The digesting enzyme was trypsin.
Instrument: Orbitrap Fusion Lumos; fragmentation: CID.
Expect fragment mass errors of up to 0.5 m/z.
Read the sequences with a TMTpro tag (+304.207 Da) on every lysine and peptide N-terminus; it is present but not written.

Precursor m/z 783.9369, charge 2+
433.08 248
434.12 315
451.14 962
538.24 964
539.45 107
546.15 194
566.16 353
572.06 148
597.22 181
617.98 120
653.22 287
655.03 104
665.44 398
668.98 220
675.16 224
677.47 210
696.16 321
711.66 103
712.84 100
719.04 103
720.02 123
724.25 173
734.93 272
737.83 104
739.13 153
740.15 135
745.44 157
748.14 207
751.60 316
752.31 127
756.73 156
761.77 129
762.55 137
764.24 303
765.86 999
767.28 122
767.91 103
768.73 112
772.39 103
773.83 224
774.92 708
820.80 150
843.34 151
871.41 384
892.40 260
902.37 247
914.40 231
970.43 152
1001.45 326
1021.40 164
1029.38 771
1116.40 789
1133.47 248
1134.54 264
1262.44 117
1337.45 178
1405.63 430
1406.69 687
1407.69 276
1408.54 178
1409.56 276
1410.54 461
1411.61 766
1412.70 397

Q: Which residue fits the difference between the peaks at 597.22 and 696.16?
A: It works out to 98.94, which fits valine (V) (residue mass 99.07).

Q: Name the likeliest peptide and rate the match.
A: EYVFADSK
Chance of being right: 99%

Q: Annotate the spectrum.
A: 434.12 b1; 451.14 y1; 538.24 y2; 597.22 b2; 653.22 y3; 696.16 b3; 724.25 y4; 774.92 parent-18^2; 843.34 b4; 871.41 y5; 914.40 b5; 970.43 y6; 1029.38 b6; 1116.40 b7; 1133.47 y7

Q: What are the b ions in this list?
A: b1, b2, b3, b4, b5, b6 and b7.